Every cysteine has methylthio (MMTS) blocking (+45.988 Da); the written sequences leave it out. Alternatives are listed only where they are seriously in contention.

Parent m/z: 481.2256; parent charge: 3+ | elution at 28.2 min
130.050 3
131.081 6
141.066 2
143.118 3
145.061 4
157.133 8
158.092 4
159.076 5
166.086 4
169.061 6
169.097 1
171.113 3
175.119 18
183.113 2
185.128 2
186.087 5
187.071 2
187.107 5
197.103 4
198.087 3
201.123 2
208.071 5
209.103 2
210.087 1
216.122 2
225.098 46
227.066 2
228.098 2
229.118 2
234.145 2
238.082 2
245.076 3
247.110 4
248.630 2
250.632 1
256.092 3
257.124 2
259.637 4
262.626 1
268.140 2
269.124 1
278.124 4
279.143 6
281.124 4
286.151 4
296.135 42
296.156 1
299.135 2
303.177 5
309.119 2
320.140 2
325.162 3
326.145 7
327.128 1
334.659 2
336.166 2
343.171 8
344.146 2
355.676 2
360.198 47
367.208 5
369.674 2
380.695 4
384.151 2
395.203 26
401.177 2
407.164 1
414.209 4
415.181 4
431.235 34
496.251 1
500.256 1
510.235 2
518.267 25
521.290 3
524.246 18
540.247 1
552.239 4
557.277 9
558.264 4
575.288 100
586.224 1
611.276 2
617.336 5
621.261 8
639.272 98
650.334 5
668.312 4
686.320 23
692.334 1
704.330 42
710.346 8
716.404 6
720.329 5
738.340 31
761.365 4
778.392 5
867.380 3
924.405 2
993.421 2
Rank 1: SHAVEDVEGSAGQR [99%]
Molecular formula: C57H92N20O24
Calculated mass: 1440.6593 Da
Precursor mass error: -3.0 ppm
Intensity explained: 85%
Fragment matches:
* 131.08 = SA-CO internal
* 141.07 = SA-H2O internal
* 143.12 = AV-CO internal
* 145.06 = GS internal
* 158.09 = y1-NH3+
* 159.08 = SA internal
* 169.06 = EG-H2O internal
* 171.11 = AV internal
* 175.12 = y1+
* 186.09 = GQ internal
* 187.07 = EG internal
* 197.10 = a2+
* 201.12 = VE-CO internal
* 209.10 = HA internal
* 216.12 = y4++
* 225.10 = b2+
* 227.07 = ED-H2O internal
* 229.12 = VE internal
* 245.08 = ED internal
* 250.63 = y5-H2O++
* 257.12 = AGQ internal
* 259.64 = y5++
* 262.63 = b5++
* 268.14 = a3+
* 278.12 = b3-H2O+
* 279.14 = y6-H2O++
* 286.15 = y2-NH3+
* 296.14 = b3+
* 303.18 = y2+
* 320.14 = b6++
* 343.17 = y3-NH3+
* 344.15 = VED internal
* 360.20 = y3+
* 367.21 = a4+
* 369.67 = b7++
* 395.20 = b4+
* 414.21 = y4-NH3+
* 415.18 = AVED internal
* 431.24 = y4+
* 496.25 = a5+
* 500.26 = y5-H2O+
* 518.27 = y5+
* 524.25 = b5+
* 557.28 = y6-H2O+
* 558.26 = y6-NH3+
* 575.29 = y6+
* 611.28 = a6+
* 621.26 = b6-H2O+
* 639.27 = b6+
* 686.32 = y7-H2O+
* 704.33 = y7+
* 710.35 = a7+
* 720.33 = b7-H2O+
* 738.34 = b7+
* 867.38 = b8+
* 924.41 = b9+
* 993.42 = b10-H2O+

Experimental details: Organism(s): Marchantia polymorpha. Digested with trypsin. Note that the data were acquired on Orbitrap Exploris 480 with HCD fragmentation.